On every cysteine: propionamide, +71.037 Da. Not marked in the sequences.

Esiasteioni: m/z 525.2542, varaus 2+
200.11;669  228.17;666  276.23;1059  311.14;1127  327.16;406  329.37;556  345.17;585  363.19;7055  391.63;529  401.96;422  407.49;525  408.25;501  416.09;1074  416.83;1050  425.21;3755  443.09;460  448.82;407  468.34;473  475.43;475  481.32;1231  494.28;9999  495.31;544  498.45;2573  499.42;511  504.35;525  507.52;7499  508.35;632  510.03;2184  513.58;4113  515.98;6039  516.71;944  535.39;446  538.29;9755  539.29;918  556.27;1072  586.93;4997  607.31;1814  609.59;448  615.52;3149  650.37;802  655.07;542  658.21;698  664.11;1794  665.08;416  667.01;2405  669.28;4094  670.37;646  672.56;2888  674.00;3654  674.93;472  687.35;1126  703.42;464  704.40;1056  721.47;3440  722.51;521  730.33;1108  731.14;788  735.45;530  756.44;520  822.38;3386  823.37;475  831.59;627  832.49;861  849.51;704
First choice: EAQNLMSTR
Est. probability: 99%
Elemental formula: C41H72N14O16S | Theoretical neutral mass: 1048.4971 Da | Bonds covered: 6 of 8 | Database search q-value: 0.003 | Measured neutral mass: 1048.494 Da
Annotated peaks:
ion	m/z
y2	276.23
y3	363.19
y4	494.28
y5	607.31
y6	721.47
y7	849.51
b5	556.27
b6	687.35
y3-H2O	345.17
y6-H2O	703.42
y6-NH3	704.40
y7-NH3	832.49
b3-H2O	311.14
b5-H2O	538.29
b6-H2O	669.28
b7-H2O	756.44
y7^2 or b4-H2O	425.21
parent-H2O^2	515.98
y4 M+1	495.31
y6 M+1	722.51

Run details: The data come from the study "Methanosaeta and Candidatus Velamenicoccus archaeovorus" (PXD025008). Recorded for this sample: run type: fraction series; organism: Methanosaeta and Candidatus Velamenicoccus archaeovorus (enrichment culture); material: cells; medium: methanogenic medium with limonene as carbon source; extract: 10 000 S pellet (10kS cells); fraction: gel slice 10. Protein cleavage by trypsin. Instrument used: LTQ Orbitrap Velos. Fragmentation used: CID. Fragment tolerance: 0.5 m/z.